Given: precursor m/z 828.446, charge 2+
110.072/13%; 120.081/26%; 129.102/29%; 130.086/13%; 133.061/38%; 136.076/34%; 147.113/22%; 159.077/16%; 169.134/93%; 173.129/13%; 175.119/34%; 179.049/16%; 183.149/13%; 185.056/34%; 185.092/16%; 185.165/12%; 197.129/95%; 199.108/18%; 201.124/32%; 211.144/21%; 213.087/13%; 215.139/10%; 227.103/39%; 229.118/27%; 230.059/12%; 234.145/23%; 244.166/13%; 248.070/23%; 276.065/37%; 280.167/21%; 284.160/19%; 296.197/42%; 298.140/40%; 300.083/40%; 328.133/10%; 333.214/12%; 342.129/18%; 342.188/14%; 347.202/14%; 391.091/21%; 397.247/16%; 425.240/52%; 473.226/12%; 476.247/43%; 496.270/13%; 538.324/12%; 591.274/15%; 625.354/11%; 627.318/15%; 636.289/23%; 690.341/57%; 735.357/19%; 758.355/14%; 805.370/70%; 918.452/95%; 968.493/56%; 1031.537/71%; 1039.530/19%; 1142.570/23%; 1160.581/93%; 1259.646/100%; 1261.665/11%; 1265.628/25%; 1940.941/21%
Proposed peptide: LSPVVEILDVDEATR [confident]
Modified residues: none; Matched intensity: 43%; Bonds covered: 11 of 14; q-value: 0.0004; Order not fixed by the main ion series: L1-S2, P3-V4, A13-T14
Ion assignments:
175.12,y1 +R
347.20,y3 +AT
476.25,y4 +E
591.27,y5 +D
690.34,y6 +V
805.37,y7 +D
918.45,y8 +L
1031.54,y9 +I
1160.58,y10 +E
1259.65,y11 +V
201.12,b2 +LS
397.25,b4 +PV
625.35,b6 +VE
1142.57,y10-H2O
280.17,b3-H2O
173.13,a2
284.16,int(SPV)
296.20,int(PVV)
425.24,int(PVVE)
538.32,int(PVVEI)

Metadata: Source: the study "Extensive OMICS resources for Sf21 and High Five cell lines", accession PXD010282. The study covers Spodoptera frugiperda and Trichoplusia ni. The sample: strain: Sf21; material: cells; extract: tryptic peptides, high pH reversed-phase prefractionated; method: MaxQuant Andromeda peak list, HCD FTMS. The enzyme used for digestion was trypsin. The software merged each recognised isotope cluster into one peak at charge 1.